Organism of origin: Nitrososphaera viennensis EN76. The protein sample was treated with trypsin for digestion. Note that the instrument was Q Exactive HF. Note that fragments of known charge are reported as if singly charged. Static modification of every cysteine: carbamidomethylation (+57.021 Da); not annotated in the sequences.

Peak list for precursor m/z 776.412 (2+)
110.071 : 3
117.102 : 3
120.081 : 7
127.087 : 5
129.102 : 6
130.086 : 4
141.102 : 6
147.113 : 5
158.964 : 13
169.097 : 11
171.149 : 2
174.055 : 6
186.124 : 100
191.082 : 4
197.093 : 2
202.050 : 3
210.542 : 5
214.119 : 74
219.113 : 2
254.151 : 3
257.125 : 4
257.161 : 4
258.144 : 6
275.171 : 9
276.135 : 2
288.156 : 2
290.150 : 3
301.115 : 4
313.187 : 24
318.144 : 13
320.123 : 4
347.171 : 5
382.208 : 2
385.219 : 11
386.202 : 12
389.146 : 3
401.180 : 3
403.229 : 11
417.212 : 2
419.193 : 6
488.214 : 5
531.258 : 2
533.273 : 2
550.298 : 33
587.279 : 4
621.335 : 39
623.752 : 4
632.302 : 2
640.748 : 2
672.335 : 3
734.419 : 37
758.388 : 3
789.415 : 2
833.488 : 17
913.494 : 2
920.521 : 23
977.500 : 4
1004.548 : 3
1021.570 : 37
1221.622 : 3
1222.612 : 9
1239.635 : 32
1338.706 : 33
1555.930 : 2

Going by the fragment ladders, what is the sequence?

Precursor neutral mass is 1550.809 Da (m/z 776.412, charge state 2+).

y fragments, read from the C-terminus, starting with one water and one proton (19.018):
y1 147.113: +128.095 = K
y2 275.171: +128.058 = Q
y3 403.229: +128.058 = Q
y4 550.298: +147.069 = F
y5 621.335: +71.037 = A
y6 734.419: +113.084 = L/I
y7 833.488: +99.069 = V
y8 920.521: +87.033 = S
y9 1021.570: +101.049 = T
y 1239.635: +218.065 = tentatively A + M(+15.99), or M + S, order unknown
y 1338.706: +99.071 = V
From the last y ion to the whole peptide (MH+): 213.11 = tentatively G + R, or N + V, order unknown

Starting from a proton (1.007), the b series reads from the N-terminus:
b2 214.119: +213.112 = tentatively G + R, or N + V, order unknown
b3 313.187: +99.068 = V
b 531.258: +218.071 = tentatively A + M(+15.99), or M + S, order unknown
b 632.302: +101.044 = T

Partial sequence: (213.112 Da)V(218.071 Da)TSVLAFQQK. L = Leu or Ile.

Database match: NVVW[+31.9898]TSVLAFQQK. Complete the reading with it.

NV accounts for the 213.112 gap (calc. 213.111).
W[+31.9898] accounts for the 218.071 gap (calc. 218.069).
Calculated mass 1550.809 Da; observed 1550.809 Da.

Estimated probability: 0.90
Interpreted peaks:
y1 +K	147.113
y2 +Q	275.171
y3 +Q	403.229
y4 +F	550.298
y5 +A	621.335
y6 +L	734.419
y7 +V	833.488
y8 +S	920.521
y9 +T	1021.570
y10 +W[+31.9898]	1239.635
y11 +V	1338.706
b2 +NV	214.119
b3 +V	313.187
b4 +W[+31.9898]	531.258
b5 +T	632.302
y1-H2O	129.102
y1-NH3	130.086
y2-H2O	257.161
y2-NH3	258.144
y3-H2O	385.219
y3-NH3	386.202
y4-NH3	533.273
y9-NH3	1004.548
y10-H2O	1221.622
y10-NH3	1222.612
b2-NH3	197.093
a2	186.124
AF internal	219.113
QQ internal	257.125
FQ internal	276.135
TSV internal	288.156
VW[+31.9898]-CO internal	290.150
VW[+31.9898] internal	318.144
W[+31.9898]T internal	320.123
AFQ internal	347.171
VW[+31.9898]T-H2O internal	401.180
VVW[+31.9898] internal	417.212
VW[+31.9898]T internal	419.193
imm. F	120.081